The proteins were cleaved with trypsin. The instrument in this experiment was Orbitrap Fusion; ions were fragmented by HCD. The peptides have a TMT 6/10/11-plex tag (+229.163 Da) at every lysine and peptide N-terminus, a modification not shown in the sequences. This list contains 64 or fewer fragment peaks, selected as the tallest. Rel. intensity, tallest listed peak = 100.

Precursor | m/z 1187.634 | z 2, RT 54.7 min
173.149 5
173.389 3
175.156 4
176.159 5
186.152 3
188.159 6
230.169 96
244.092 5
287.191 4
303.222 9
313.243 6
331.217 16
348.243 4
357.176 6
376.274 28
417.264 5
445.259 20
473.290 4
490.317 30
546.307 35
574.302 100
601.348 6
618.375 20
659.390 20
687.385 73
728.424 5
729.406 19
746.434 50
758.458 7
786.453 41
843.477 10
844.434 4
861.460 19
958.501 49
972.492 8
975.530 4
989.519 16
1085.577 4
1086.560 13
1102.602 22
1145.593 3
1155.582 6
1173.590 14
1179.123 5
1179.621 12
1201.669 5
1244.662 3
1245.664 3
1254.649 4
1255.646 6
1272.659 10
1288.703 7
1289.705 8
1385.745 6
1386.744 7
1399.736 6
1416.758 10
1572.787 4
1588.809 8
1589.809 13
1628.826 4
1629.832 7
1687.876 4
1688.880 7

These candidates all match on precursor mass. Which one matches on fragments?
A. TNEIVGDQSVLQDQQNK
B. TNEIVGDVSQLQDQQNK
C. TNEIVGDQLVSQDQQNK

Answer: A, TNEIVGDQSVLQDQQNK.

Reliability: secure
Ions assigned: 230.169 intact tag | 244.092 int NE | 303.222 a1 | 331.217 b1 | 357.176 int NEI | 376.274 y1 | 417.264 a2 | 445.259 b2 | 473.290 y2-NH3 | 490.317 y2 | 546.307 a3 | 574.302 b3 | 618.375 y3 | 659.390 a4 | 687.385 b4 | 728.424 y4-H2O | 729.406 y4-NH3 | 746.434 y4 | 758.458 a5 | 786.453 b5 | 843.477 b6 | 844.434 y13^2 | 861.460 y5 | 958.501 b7 | 972.492 y6-NH3 | 989.519 y6 | 1085.577 y7-NH3 | 1086.560 b8 | 1102.602 y7 | 1145.593 a9 | 1155.582 b9-H2O | 1173.590 b9 | 1179.123 precursor-NH3^2 | 1179.621 precursor-NH3^2 isotope | 1201.669 y8 | 1244.662 a10 | 1245.664 a10 isotope | 1254.649 b10-H2O | 1255.646 b10-H2O isotope | 1272.659 b10 | 1288.703 y9 | 1289.705 y9 isotope | 1385.745 b11 | 1386.744 b11 isotope | 1399.736 y10-NH3 | 1416.758 y10 | 1588.809 y12 | 1589.809 y12 isotope | 1628.826 b13 | 1629.832 b13 isotope | 1687.876 y13 | 1688.880 y13 isotope